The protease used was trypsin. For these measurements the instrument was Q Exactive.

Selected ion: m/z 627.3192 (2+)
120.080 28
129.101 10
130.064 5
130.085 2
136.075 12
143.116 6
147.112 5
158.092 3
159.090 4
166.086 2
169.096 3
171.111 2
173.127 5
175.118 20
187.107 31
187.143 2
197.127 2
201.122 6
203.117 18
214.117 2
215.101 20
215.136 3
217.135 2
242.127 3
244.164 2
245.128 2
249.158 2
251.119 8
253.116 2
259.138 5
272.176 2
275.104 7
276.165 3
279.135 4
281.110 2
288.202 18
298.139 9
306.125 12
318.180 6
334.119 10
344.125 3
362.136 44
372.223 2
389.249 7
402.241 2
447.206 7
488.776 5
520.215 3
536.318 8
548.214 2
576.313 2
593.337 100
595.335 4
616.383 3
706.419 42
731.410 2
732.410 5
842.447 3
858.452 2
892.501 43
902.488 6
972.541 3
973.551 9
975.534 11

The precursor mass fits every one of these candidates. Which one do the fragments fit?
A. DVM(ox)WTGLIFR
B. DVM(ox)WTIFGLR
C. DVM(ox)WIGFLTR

C
How many b and y ions match? 6 for A, 7 for B and 10 for C.

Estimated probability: 99%
Assigned peaks:
ion	m/z
y5	593.337
b3	362.136
y7	892.501
y6	706.419
a2	187.107
imm F	120.080
y1	175.118
b2	215.101
internal M(ox)W-28	306.125
y8-64	975.534
internal M(ox)W	334.119
b3-64	298.139
y4	536.318
y3	389.249
internal M(ox)WI	447.206
internal IG-28	143.116
internal IGF	318.180
y2-17	259.138
imm W	159.090
y1-17	158.092
y2	276.165
b3-18	344.125
internal LT	215.136
y5-17	576.313
y3-17	372.223
internal LT-28	187.143
internal IG	171.111
internal LT-18	197.127
b4	548.214